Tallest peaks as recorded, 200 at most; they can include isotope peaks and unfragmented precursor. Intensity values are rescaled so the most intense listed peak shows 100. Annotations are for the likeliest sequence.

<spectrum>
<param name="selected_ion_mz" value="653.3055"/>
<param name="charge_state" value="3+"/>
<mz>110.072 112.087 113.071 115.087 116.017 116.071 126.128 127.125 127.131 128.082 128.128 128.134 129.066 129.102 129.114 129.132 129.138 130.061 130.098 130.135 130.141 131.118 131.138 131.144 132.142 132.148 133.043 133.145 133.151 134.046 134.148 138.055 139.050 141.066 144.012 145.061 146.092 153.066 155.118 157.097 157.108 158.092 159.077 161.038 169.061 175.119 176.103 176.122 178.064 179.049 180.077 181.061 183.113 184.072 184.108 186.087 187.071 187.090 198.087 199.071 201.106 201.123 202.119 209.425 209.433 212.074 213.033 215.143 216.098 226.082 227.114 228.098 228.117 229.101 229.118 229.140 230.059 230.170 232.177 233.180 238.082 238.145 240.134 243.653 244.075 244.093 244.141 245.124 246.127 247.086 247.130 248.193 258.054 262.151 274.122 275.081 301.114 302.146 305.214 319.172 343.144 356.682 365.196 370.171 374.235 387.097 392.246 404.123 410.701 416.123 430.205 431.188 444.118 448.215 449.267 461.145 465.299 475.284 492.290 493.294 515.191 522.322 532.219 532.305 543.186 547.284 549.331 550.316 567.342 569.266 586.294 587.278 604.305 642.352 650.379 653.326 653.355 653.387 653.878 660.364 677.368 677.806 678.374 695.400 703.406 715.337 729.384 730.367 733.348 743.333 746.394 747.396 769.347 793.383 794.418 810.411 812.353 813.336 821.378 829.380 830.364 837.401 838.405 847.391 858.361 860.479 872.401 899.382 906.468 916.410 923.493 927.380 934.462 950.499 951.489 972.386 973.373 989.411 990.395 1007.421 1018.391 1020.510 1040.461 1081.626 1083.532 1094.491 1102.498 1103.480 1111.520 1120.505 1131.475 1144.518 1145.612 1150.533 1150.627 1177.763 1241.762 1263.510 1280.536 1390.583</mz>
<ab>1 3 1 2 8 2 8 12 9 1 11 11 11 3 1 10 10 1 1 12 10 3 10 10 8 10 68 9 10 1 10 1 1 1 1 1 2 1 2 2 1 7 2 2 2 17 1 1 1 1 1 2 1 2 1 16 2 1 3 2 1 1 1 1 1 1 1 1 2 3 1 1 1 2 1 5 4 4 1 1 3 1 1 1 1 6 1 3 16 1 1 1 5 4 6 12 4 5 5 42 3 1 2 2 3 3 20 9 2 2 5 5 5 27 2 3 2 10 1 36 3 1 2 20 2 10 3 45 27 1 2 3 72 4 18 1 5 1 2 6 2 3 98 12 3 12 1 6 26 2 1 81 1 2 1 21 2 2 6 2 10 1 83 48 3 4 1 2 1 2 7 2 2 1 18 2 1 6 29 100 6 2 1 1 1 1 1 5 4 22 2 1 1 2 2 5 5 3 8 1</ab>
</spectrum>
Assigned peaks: 175.119 y1 +R; 262.151 y2 +S; 319.172 y3 +G; 448.215 y4 +E; 547.284 y5 +V; 604.305 y6 +G; 733.348 y7 +E; 847.391 y8 +N; 1007.421 y9 +C[+57.0215]; 1120.505 y10 +I; 1280.536 y11 +C[+57.0215]; 392.246 b1 +[+304.2071]-S; 493.294 b2 +T; 550.316 b3 +G; 678.374 b4 +Q; 838.405 b5 +C[+57.0215]; 951.489 b6 +I; 1111.520 b7 +C[+57.0215]; 157.108 y1-H2O; 158.092 y1-NH3; 244.141 y2-H2O; 245.124 y2-NH3; 302.146 y3-NH3; 430.205 y4-H2O; 431.188 y4-NH3; 216.098 y4-NH3²⁺; 586.294 y6-H2O; 587.278 y6-NH3; 715.337 y7-H2O; 829.380 y8-H2O; 830.364 y8-NH3; 989.411 y9-H2O; 990.395 y9-NH3; 1102.498 y10-H2O; 1103.480 y10-NH3; 1263.510 y11-NH3; 1390.583 y12-H2O; 475.284 b2-H2O; 532.305 b3-H2O; 660.364 b4-H2O; 821.378 b5-NH3; 934.462 b6-NH3; 1094.491 b7-NH3; 465.299 a2; 522.322 a3; 650.379 a4; 810.411 a5; 923.493 a6; 1083.532 a7; 129.102 GV-CO internal; 141.066 TG-H2O internal; 145.061 GS internal; 157.097 GV internal; 159.077 TG internal; 169.061 EG-H2O internal; 186.087 GQ internal; 187.071 EG internal; 201.123 VE-CO internal; 226.082 NE-H2O internal; 229.118 VE internal; 244.093 NE internal; 246.127 C[+57.0215]I-CO internal; 247.086 C[+57.0215]N-CO internal; 274.122 C[+57.0215]I internal; 275.081 C[+57.0215]N internal; 301.114 NEG internal; 404.123 C[+57.0215]NE internal; 461.145 C[+57.0215]NEG internal; 112.087 immonium R-NH3; 129.114 immonium R; 133.043 immonium C(cam); 305.214 tag ion; 126.128 reporter; 127.125 reporter; 127.131 reporter; 128.128 reporter; 128.134 reporter; 129.132 reporter; 129.138 reporter; 130.135 reporter; 130.141 reporter; 131.138 reporter; 131.144 reporter; 132.142 reporter; 132.148 reporter; 133.145 reporter; 133.151 reporter; 134.148 reporter; 134.046 immonium C(cam) 13C; 176.122 y1 13C; 187.090 GQ internal 13C; 247.130 C[+57.0215]I-CO internal 13C
Candidate: [+304.2071]-STGQC[+57.0215]IC[+57.0215]NEGVEGSR 99%
Theoretical neutral mass: 1956.8954 Da; Intensity explained: 78%; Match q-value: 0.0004; Source protein: Laminin subunit beta-1 isoform X1 (LAMB1, A0A9F2N2G9); Species: Python bivittatus; Residues the ladder does not order: none

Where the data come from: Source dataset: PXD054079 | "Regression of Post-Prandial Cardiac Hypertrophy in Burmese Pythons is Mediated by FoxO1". Species of origin: Python bivittatus. Recorded for this sample: material: heart ventricle tissue; mixed: pooled feeding timepoints (TMT multiplex). The enzyme used for digestion was trypsin. The measurements were made on Q Exactive HF-X. These are deconvoluted peaks, so an ion of higher charge, the precursor included, can appear at its 1+ m/z.